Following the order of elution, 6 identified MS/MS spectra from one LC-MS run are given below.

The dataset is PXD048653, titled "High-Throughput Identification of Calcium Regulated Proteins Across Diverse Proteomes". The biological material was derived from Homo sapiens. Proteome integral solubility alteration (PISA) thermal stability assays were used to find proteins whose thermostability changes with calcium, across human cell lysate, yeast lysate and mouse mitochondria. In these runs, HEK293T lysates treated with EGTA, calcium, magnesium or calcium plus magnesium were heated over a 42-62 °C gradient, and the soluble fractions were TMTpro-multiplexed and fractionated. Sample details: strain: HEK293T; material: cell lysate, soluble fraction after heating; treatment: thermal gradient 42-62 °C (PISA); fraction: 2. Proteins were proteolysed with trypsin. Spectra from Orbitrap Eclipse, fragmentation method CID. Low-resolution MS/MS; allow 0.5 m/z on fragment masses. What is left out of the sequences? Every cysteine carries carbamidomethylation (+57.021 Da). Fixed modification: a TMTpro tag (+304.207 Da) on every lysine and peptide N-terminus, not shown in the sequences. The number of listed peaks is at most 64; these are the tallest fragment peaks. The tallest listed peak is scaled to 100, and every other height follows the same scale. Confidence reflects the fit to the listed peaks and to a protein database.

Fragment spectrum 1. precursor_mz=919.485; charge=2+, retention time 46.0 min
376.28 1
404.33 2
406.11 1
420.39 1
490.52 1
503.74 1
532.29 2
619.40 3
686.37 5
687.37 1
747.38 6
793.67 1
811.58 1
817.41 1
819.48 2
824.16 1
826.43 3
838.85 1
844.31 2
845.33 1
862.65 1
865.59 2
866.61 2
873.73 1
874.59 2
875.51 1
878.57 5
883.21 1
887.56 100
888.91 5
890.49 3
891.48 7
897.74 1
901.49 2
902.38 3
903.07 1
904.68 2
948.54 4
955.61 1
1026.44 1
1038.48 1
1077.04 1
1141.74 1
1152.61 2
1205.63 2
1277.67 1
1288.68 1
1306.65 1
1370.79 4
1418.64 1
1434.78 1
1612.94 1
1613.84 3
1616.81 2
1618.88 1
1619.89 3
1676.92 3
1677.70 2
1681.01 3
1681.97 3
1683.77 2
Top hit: VQTGEEGM(ox)PLSTIR
Certainty: 0.90
Lower-ranked matches: none close
Organism: Homo sapiens
Observed mass: 1836.955 Da
Matched peaks: 404.33 = b(1); 686.37 = y(6); 687.37 = y(6) 13C; 819.48 = b(5); 890.49 = y(8); 948.54 = b(6); 1152.61 = b(8); 1205.63 = y(11)

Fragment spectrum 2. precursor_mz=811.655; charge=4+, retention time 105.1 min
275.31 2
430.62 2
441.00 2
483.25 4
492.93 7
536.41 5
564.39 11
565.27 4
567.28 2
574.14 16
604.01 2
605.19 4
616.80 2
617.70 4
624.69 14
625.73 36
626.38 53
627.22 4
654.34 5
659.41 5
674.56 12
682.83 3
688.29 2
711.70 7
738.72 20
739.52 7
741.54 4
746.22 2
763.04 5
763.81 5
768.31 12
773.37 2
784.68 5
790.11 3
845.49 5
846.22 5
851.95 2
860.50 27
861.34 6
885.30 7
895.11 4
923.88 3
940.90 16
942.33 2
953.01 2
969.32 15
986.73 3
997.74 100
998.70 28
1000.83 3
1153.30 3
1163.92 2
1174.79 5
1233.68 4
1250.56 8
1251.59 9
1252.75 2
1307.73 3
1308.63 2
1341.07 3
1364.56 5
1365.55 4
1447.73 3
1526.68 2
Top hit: LPQKGDVEMLCGGPPCQGFSGMNR
Certainty: 0.99
Lower-ranked matches: none close
Organism: Homo sapiens
Observed mass: 3242.591 Da
Matched peaks: 564.39 = y(5); 565.27 = y(5) 13C; 624.69 = b(6) 2+; 625.73 = y(11) 2+; 654.34 = y(12) 2+; 682.83 = y(13) 2+; 738.72 = b(8) 2+; 763.04 = y(14) 2+; 768.31 = y(7); 860.50 = b(10) 2+; 969.32 = b(12) 2+; 997.74 = b(13) 2+; 1174.79 = b(16) 2+; 1250.56 = y(11); 1307.73 = y(12); 1308.63 = y(12) 13C; 1364.56 = y(13); 1365.55 = y(13) 13C

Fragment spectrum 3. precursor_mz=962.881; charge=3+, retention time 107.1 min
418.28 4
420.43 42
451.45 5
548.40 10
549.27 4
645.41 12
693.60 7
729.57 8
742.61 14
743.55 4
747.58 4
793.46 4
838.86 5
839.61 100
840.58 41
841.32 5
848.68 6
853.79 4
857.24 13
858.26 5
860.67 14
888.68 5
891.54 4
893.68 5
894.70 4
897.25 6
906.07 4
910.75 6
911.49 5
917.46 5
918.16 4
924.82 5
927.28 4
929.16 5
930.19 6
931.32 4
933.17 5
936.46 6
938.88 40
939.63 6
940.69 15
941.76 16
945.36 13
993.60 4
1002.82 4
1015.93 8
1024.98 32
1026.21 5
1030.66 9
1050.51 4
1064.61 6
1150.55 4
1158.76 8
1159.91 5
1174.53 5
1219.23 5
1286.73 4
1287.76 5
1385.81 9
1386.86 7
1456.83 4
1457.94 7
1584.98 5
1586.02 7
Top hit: INSQLVAQQVAQQYATPPPPK
Certainty: 0.99
Lower-ranked matches: none close
Organism: Homo sapiens
Observed mass: 2885.621 Da
Matched peaks: 418.28 = b(1); 420.43 = y(5) 2+; 451.45 = y(1); 548.40 = y(2); 549.27 = y(2) 13C; 645.41 = y(3); 693.60 = b(10) 2+; 742.61 = y(4); 743.55 = y(4) 13C; 747.58 = b(4); 839.61 = y(5); 840.58 = y(5) 13C; 857.24 = b(13) 2+; 860.67 = b(5); 929.16 = y(14) 2+; 938.88 = b(14) 2+; 940.69 = y(6); 941.76 = b(6)-H2O; 993.60 = y(7)-H2O; 1024.98 = b(16) 2+; 1030.66 = b(7); 1158.76 = b(8); 1159.91 = b(8) 13C; 1286.73 = b(9); 1385.81 = b(10); 1386.86 = b(10) 13C; 1456.83 = b(11); 1584.98 = b(12)

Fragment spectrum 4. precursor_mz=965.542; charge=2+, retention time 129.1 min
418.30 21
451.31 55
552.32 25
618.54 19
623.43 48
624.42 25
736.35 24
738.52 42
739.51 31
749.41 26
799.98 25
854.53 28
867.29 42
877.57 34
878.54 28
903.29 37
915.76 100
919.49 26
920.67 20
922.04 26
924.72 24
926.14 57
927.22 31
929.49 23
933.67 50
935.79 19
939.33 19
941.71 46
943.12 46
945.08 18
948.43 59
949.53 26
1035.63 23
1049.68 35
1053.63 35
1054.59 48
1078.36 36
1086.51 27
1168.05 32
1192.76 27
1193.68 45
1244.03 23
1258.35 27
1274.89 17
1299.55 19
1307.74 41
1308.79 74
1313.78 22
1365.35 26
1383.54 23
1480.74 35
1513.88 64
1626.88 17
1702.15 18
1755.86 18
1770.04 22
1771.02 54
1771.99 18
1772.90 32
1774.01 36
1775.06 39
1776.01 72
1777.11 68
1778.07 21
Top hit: LSLMQSLDDATK
Certainty: 0.99
Lower-ranked matches: none close
Organism: Homo sapiens
Observed mass: 1929.069 Da
Matched peaks: 418.30 = b(1); 451.31 = y(1); 552.32 = y(2); 618.54 = b(3); 623.43 = y(3); 624.42 = y(3) 13C; 738.52 = y(4); 749.41 = b(4); 877.57 = b(5); 1035.63 = y(7)-H2O; 1053.63 = y(7); 1192.76 = b(8); 1307.74 = b(9)

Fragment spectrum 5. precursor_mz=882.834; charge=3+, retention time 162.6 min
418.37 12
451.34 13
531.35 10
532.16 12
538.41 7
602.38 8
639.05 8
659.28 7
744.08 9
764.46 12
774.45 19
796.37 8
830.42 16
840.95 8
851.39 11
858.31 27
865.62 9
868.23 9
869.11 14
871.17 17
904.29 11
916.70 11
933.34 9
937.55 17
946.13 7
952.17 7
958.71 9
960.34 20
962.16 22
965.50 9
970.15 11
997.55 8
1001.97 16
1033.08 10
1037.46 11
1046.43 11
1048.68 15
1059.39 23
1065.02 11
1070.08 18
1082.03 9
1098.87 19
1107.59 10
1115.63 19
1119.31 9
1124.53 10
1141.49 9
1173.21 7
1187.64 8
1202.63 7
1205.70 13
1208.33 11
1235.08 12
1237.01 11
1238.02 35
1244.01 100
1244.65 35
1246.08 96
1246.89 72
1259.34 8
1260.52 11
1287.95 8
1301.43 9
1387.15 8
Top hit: LINEWSRPIFGLTSNYK
Certainty: 0.90
Lower-ranked matches: none close
Organism: Homo sapiens
Observed mass: 2645.480 Da
Matched peaks: 418.37 = b(1); 451.34 = y(1); 531.35 = b(2); 602.38 = b(7) 2+; 744.08 = y(16) 3+; 774.45 = b(4); 916.70 = b(13) 2+ or y(5); 960.34 = b(14) 2+ or b(5); 1001.97 = y(14) 2+; 1098.87 = b(16) 2+

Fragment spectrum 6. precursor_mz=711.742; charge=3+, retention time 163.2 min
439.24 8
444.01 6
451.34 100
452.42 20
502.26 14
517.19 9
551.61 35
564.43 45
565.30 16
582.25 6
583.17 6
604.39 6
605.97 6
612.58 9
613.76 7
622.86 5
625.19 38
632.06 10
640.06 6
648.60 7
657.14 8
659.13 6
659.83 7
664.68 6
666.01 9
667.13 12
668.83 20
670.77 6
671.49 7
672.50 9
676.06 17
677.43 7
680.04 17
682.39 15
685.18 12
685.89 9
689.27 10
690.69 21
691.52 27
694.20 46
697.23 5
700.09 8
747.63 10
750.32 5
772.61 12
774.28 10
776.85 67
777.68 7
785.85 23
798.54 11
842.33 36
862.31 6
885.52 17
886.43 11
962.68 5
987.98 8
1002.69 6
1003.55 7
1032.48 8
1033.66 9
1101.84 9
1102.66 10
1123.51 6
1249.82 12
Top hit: STAPLLDVFSSM(ox)LK
Certainty: 0.99
Lower-ranked matches: none close
Organism: Homo sapiens
Observed mass: 2132.204 Da
Matched peaks: 451.34 = y(1); 452.42 = y(1) 13C; 502.26 = b(7) 2+; 551.61 = b(8) 2+; 564.43 = y(2); 565.30 = y(2) 13C; 625.19 = b(9) 2+; 668.83 = b(10) 2+; 671.49 = y(9)-H2O 2+; 785.85 = y(11) 2+ or b(12) 2+; 798.54 = y(4); 842.33 = b(13) 2+; 885.52 = y(5); 886.43 = y(5) 13C; 1002.69 = b(7); 1032.48 = y(6)